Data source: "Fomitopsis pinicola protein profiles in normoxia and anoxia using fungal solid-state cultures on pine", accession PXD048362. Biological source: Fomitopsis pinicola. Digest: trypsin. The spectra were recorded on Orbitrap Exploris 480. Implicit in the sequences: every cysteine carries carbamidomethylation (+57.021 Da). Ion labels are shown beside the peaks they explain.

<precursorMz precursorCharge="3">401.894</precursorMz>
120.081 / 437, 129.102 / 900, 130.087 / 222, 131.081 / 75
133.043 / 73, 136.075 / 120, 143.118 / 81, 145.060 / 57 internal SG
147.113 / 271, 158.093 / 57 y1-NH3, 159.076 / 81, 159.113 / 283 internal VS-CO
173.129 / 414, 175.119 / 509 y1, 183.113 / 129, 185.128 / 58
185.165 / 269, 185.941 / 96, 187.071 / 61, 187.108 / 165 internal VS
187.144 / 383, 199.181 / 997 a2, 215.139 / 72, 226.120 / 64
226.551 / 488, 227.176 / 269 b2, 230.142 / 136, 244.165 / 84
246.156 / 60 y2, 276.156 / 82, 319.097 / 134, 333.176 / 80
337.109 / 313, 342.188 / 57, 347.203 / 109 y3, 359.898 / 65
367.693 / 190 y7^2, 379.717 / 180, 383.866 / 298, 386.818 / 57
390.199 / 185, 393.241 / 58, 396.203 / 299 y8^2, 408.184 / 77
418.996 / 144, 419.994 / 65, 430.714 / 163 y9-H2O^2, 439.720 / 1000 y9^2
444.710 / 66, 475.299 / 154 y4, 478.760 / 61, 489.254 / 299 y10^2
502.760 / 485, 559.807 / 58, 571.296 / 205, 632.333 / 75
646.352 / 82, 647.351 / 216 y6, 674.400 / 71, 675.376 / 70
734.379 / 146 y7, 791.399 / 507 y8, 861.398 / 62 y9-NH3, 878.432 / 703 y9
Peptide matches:
1. LIVSGSGDKTAR - high
Modifications: none
Monoisotopic mass: 1202.6619 Da
Intensity explained: 46%
Backbone bonds with an ion: 9 of 11
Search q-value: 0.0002